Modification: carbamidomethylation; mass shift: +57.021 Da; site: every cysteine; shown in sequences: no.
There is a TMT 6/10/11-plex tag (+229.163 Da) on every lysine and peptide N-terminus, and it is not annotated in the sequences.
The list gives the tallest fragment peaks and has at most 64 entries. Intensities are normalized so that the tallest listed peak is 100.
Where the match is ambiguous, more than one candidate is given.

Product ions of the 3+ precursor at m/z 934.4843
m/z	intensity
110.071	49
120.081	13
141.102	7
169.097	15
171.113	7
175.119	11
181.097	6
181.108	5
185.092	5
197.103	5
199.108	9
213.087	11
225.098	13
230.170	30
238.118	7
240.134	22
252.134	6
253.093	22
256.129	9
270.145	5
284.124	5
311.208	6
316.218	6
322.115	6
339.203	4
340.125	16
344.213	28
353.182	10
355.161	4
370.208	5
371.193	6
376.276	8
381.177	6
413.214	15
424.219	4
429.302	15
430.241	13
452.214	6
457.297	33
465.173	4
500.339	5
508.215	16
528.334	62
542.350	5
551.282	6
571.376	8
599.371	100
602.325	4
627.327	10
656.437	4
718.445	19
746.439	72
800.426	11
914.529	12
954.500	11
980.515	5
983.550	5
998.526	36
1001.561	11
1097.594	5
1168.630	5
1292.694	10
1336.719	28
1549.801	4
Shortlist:
1) NLAAFPASHDPDPAAVPTPTATPSAR | 99%
Calculated mass: 2800.4347 Da | Precursor error: -1.3 ppm | Explained intensity: 92% | Cleavages seen: 16 of 25 | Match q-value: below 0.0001 | From protein: Misshapen-like kinase 1 (Mink1, Q9JM52) | Protein positions: 611-636 | Taxon: Mus musculus | Order not fixed by the main ion series: P6-A7, H9-D10, P11-D12, P13-A14, P17-T18, P19-T20, A21-T22, P23-A25
Ion assignments:
110.071,imm(H)
120.081,imm(F)
141.102,int PA-CO
169.097,int PA
171.113,int AV
175.119,y1
181.097,int PT-H2O
185.092,int PS
197.103,int SH-CO
199.108,int PT
213.087,int DP
225.098,int SH
230.170,whole tag
238.118,int PAS-H2O
240.134,int PAA
252.134,int PTA-H2O
253.093,int HD
256.129,int PAS
270.145,int PTA
284.124,int DPA
316.218,a1
322.115,int SHD-H2O
339.203,int PAAV
340.125,int SHD
344.213,b1
355.161,int DPAA
371.193,int TPTA
381.177,int PDPA
413.214,y4-NH3
429.302,a2
430.241,y4
452.214,int PDPAA
457.297,b2
465.173,int HDPD
500.339,a3
508.215,int PASHD
528.334,b3
551.282,int PDPAAV
571.376,a4
599.371,b4
602.325,y6
627.327,b10 2+
718.445,a5
746.439,b5
800.426,y8
914.529,b7
980.515,y10-H2O
983.550,b8-H2O
998.526,y10
1001.561,b8
1097.594,y11
1168.630,y12
1336.719,y14

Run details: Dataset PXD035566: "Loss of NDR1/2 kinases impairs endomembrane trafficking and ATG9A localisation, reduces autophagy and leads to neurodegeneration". The sample analysed here came from Mus musculus. The sample: strain: C57BL/6J background; material: hippocampus; time: postnatal day 20; extract: total proteome (phospho-enrichment flow-through), high-pH reversed-phase fraction; tmt mix: 5 control and 5 Ndr1/2 double knockout hippocampi; fraction: high-pH fraction 4. The protease here was trypsin. For these measurements the instrument was Orbitrap Eclipse and fragmentation was done by HCD.